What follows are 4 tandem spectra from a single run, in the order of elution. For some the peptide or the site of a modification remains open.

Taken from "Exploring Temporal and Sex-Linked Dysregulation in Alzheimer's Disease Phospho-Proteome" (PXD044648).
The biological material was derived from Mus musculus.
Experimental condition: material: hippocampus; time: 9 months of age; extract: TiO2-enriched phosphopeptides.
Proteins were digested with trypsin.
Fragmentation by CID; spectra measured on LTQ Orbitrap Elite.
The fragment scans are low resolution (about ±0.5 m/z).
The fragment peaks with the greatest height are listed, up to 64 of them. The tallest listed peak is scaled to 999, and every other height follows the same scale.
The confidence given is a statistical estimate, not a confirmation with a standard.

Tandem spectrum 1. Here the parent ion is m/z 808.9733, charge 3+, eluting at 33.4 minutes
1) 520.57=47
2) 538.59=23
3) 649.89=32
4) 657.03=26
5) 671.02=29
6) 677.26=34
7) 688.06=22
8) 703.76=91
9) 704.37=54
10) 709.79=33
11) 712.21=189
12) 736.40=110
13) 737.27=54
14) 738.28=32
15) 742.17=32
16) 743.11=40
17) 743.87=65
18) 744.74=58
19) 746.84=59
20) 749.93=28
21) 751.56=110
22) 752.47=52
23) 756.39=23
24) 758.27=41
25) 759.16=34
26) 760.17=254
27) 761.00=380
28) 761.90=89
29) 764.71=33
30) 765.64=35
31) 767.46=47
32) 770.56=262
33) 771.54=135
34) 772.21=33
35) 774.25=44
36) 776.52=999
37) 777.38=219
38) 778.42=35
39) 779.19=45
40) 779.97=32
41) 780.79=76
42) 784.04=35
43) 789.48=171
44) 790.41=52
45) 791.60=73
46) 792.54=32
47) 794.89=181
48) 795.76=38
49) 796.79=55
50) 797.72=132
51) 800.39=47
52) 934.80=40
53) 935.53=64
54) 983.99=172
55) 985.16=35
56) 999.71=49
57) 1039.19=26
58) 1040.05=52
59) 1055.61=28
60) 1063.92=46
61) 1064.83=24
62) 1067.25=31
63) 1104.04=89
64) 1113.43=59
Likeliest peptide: AEEEGGS[Phospho]EEEGSDRS[Phospho]PQESKK
How sure: 0.35
Other candidates: AEEEGGSEEEGSDRS[Phospho]PQES[Phospho]KK, 0.20; AEEEGGS[Phospho]EEEGSDRSPQES[Phospho]KK, 0.20; AEEEGGSEEEGS[Phospho]DRS[Phospho]PQESKK, 0.10
The fragments leave the site open.
Marked peaks for the leading candidate:
983.99	y17++
1104.04	y19-H2O++
712.21	a7
776.52	precursor-H3PO4+++

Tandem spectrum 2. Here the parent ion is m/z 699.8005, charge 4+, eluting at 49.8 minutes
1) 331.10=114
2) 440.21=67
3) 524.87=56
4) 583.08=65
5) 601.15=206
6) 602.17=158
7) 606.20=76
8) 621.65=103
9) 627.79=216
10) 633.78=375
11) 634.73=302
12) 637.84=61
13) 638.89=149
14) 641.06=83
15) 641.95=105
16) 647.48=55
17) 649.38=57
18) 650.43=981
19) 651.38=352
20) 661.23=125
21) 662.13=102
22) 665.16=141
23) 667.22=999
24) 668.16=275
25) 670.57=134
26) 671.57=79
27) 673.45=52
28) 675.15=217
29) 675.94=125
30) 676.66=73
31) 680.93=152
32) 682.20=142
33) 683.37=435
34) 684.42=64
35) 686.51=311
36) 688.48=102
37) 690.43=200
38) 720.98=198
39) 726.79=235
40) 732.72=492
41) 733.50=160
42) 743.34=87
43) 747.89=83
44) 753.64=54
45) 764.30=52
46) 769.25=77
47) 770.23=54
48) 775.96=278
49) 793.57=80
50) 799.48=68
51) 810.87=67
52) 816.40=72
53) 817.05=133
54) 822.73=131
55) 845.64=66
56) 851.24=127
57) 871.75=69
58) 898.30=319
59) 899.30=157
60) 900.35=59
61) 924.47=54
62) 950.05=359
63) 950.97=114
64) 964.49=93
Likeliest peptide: EAAEAEPAEPSS[Phospho]PAAEAEGASASSTSSPK
How sure: 0.65
Other candidates: EAAEAEPAEPS[Phospho]SPAAEAEGASASSTSSPK, 0.20
The fragments leave the site open.
Marked peaks for the leading candidate:
331.10	y3
606.20	y6
764.30	y8
851.24	y9
690.43	y15++
950.05	y20++
601.15	b6
769.25	b8
898.30	b9
924.47	b20-H3PO4++
964.49	b20-H2O++
899.30	b9 M+1

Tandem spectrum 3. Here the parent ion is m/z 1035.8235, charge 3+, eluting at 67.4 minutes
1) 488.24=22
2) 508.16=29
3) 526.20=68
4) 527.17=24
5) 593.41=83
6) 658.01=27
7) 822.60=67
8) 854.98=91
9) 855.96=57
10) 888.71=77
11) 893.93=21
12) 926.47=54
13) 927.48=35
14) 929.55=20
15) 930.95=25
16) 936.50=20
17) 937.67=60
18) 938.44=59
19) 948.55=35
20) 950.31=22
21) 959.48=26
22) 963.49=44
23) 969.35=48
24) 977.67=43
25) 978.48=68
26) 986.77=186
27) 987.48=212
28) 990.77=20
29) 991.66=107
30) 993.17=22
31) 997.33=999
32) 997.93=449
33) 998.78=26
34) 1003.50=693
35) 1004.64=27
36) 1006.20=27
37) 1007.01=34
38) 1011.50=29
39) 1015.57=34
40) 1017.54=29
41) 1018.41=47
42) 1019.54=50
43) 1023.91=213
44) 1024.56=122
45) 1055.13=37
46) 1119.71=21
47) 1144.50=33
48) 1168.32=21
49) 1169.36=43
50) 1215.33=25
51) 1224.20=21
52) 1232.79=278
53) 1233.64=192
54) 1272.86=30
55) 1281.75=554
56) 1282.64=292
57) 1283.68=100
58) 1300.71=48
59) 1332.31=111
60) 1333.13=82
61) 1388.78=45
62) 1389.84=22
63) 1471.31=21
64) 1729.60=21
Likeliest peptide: EAELTPENIAAAREES[Phospho]EPEVKEDVIEK
How sure: 0.90
Marked peaks:
488.24	y4
959.48	y8
593.41	y10++
658.01	y11++
948.55	y15++
1019.54	y17++
1055.13	y18++
1281.75	y22++
854.98	y22+++
1332.31	y23++
1388.78	y24++
997.33	b9
1006.20	y18-H3PO4++
1119.71	y20-H3PO4++
526.20	b5-H2O
987.48	b26+++ or y26-NH3+++
1232.79	y22-H3PO4++ or y21++
1003.50	precursor-H3PO4+++
527.17	b5-H2O M+1

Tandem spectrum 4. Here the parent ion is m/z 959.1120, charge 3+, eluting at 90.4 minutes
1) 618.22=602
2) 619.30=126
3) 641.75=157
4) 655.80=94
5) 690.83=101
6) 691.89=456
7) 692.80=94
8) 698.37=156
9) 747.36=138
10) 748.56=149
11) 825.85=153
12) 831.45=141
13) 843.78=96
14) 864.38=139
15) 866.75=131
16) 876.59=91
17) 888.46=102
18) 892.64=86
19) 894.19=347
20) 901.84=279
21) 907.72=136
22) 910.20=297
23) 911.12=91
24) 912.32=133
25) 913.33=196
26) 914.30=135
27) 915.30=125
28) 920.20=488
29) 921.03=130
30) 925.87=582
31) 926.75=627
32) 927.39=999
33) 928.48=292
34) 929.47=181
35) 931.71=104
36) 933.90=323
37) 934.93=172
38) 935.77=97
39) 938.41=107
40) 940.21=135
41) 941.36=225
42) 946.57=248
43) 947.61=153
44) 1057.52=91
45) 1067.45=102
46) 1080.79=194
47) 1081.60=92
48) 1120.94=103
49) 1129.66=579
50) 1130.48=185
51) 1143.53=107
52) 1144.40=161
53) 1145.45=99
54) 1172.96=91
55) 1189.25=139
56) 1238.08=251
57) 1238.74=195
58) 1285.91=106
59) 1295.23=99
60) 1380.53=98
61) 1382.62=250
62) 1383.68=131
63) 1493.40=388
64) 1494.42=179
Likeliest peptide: RGS[Phospho]GS[Phospho]VDETLFALPAASEPVIPSSAEK
How sure: 0.70
Other candidates: RGSGS[Phospho]VDET[Phospho]LFALPAASEPVIPSSAEK, 0.10; RGS[Phospho]GSVDET[Phospho]LFALPAASEPVIPSSAEK, 0.10
The fragments leave the site open.
Marked peaks for the leading candidate:
618.22	y6
927.39	y9
1143.53	y11
1382.62	y14
691.89	y14++
748.56	y15++
1380.53	b12
690.83	b12++
1493.40	b13
747.36	b13++
831.45	b15++
866.75	b16++
1129.66	b21++
1144.40	b10-H2O
641.75	b12-H3PO4++
698.37	b13-H3PO4++
925.87	b18-H3PO4++
926.75	precursor-H3PO4+++
619.30	y6 M+1
928.48	y9 M+1
1145.45	b10-H2O M+1
1383.68	y14 M+1
1494.42	b13 M+1